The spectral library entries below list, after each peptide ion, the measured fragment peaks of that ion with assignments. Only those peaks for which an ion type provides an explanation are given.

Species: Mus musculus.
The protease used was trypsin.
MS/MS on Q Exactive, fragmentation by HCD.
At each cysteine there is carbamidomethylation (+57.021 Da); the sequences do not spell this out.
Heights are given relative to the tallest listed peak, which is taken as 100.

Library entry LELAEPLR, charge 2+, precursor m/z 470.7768
158.092: 3 = y1-NH3 | 175.119: 18 = y1 | 215.139: 100 = a2 | 243.133: 83 = b2 | 356.217: 7 = b3 | 585.335: 31 = y5 | 698.419: 76 = y6 | 809.457: 6 = y7-H2O | 827.460: 38 = y7
Certainty: fairly high

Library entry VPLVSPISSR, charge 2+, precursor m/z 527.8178
169.134: 19 = a2 | 170.135: 1 = a2 M+1 | 175.119: 4 = y1 | 183.149: 40 = internal PL-CO | 185.165: 4 = internal LV-CO | 197.128: 25 = b2 | 211.144: 47 = internal PL | 213.160: 2 = internal LV | 245.125: 1 = y2-NH3 | 280.164: 3 = y5++
282.217: 1 = a3 | 298.177: 2 = internal SPI | 300.192: 1 = internal LVS | 310.213: 32 = b3 | 323.679: 1 = y6++ | 349.182: 2 = y3 | 381.287: 7 = a4 | 397.246: 7 = internal PLVS | 409.281: 8 = b4 | 469.278: 3 = y9-H2O++
478.282: 51 = y9++ | 496.313: 3 = b5 | 559.320: 44 = y5 | 628.347: 3 = y6-H2O | 629.331: 3 = y6-NH3 | 646.352: 100 = y6 | 727.416: 2 = y7-H2O | 745.421: 97 = y7 | 858.504: 63 = y8 | 955.559: 17 = y9
Certainty: high

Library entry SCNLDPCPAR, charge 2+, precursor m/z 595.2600
175.119: 10 = y1 | 220.074: 5 = a2 | 248.070: 25 = b2 | 343.209: 8 = y3 | 362.113: 11 = b3 | 475.201: 5 = b4 | 573.190: 3 = b5-NH3 | 600.292: 100 = y5 | 715.315: 16 = y6 | 828.402: 8 = y7
942.441: 22 = y8
Certainty: high

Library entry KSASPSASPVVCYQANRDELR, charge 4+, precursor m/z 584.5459
133.043: 9 = immonium C(cam) | 136.076: 21 = immonium Y | 141.066: 7 = internal SA-H2O | 157.097: 9 = internal SP-CO | 159.077: 8 = internal SA | 169.134: 53 = internal PV-CO | 175.120: 32 = y1 | 185.092: 9 = internal SP | 186.088: 8 = internal AN | 197.129: 35 = internal PV
260.107: 8 = internal VC | 288.204: 48 = y2 | 296.198: 8 = internal PVV | 343.163: 9 = internal SASP | 349.679: 9 = b8-H2O++ | 356.193: 11 = b4-H2O | 374.205: 11 = b4 | 407.210: 7 = b9++ | 417.247: 23 = y3 | 540.280: 31 = b6-H2O
540.606: 12 = y13+++ | 558.290: 21 = b6 | 582.794: 19 = y9++ | 611.314: 15 = b7-H2O | 629.327: 61 = b7 | 662.809: 40 = y10++ | 698.350: 45 = b8-H2O | 712.343: 100 = y11++ | 716.359: 52 = b8 | 761.876: 29 = y12++
767.378: 45 = b15++ | 810.404: 76 = y13++ | 853.921: 9 = y14++ | 912.488: 20 = b10
Certainty: high